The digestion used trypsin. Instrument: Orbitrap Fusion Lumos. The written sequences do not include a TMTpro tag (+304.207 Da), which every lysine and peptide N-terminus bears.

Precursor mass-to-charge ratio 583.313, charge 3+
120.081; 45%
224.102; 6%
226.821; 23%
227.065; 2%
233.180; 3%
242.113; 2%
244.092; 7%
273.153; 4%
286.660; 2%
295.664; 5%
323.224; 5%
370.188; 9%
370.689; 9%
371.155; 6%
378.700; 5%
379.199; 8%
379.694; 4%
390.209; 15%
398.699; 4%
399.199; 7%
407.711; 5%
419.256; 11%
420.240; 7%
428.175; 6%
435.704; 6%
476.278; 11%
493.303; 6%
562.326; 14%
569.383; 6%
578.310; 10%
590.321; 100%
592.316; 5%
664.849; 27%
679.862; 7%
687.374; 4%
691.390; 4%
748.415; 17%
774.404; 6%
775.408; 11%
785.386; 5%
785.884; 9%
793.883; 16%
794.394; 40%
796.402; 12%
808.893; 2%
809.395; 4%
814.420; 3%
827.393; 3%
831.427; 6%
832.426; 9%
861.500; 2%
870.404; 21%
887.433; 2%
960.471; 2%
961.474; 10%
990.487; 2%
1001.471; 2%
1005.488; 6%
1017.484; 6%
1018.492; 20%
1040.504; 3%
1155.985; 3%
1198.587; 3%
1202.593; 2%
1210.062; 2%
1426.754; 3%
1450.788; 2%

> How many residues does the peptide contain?
Residue count: 13.

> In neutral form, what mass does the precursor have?
A neutral mass of 1746.917 Da follows from (m/z − 1.00728) × 3.

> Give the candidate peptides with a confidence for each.
#1 DTGIGIPERDQSR (0.99)

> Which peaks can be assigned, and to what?
390.209 is y3+, 887.433 is y7+, 664.849 is y12++, 420.240 is b1+, 578.310 is b3+, 691.390 is b4+, 748.415 is b5+, 861.500 is b6+, 679.862 is b10++, 870.404 is y7-NH3+, 435.704 is y7-NH3++, 1040.504 is y9-NH3+

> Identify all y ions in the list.
y3, y7 and y12.